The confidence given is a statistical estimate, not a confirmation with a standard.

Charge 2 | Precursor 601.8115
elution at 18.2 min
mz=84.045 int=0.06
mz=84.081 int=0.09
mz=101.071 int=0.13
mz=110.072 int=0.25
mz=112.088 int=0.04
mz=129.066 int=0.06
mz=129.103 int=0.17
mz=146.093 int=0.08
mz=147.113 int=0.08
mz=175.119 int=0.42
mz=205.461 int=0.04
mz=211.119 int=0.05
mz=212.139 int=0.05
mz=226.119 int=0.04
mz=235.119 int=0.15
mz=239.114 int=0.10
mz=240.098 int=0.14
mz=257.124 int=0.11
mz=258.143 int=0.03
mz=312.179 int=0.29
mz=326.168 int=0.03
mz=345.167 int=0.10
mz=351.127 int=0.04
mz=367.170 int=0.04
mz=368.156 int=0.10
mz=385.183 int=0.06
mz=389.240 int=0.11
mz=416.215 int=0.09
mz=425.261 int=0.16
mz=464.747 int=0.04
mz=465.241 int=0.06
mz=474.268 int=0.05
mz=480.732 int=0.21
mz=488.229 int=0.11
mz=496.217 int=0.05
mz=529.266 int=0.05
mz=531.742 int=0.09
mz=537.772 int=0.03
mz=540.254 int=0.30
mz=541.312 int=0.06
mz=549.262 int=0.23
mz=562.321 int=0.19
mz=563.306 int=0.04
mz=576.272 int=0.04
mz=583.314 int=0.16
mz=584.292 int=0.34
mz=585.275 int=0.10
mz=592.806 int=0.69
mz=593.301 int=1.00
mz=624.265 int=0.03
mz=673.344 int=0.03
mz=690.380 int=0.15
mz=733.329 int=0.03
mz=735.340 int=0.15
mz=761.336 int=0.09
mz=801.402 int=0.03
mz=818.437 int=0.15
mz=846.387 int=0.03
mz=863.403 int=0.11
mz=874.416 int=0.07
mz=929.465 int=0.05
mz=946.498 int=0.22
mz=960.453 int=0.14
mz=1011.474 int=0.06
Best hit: QQQQQHLHR - 0.99
Molecular formula: C49H79N21O15; Theoretical neutral mass: 1201.6065 Da; Explained intensity: 57%; Bond coverage: 7 of 8; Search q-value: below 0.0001; Neutral mass: 1201.608 Da; Order not shown by the fragments: none
Peak identities: {"y1": 175.119, "y2": 312.179, "y3": 425.261, "y4": 562.321, "y5": 690.380, "y6": 818.437, "y7": 946.498, "b2": 257.124, "b3": 385.183, "y7-NH3": 929.465, "y7-NH3 2+": 465.241, "y8-NH3 2+": 529.266, "b2-H2O": 239.114, "b2-NH3": 240.098, "b3-H2O": 367.170, "b3-NH3": 368.156, "b4-NH3": 496.217, "b6-NH3": 761.336, "b7-NH3": 874.416, "b8-NH3": 1011.474, "a1": 101.071, "precursor-H2O 2+": 592.806, "precursor-NH3 2+": 593.301, "Q-NH3 immonium": 84.045, "H immonium": 110.072, "R-NH3 immonium": 112.088}

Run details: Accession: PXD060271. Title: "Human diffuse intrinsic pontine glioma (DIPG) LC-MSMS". Taxon: Homo sapiens. Digestion of the proteins employed trypsin. Measured on Q Exactive HF (HCD).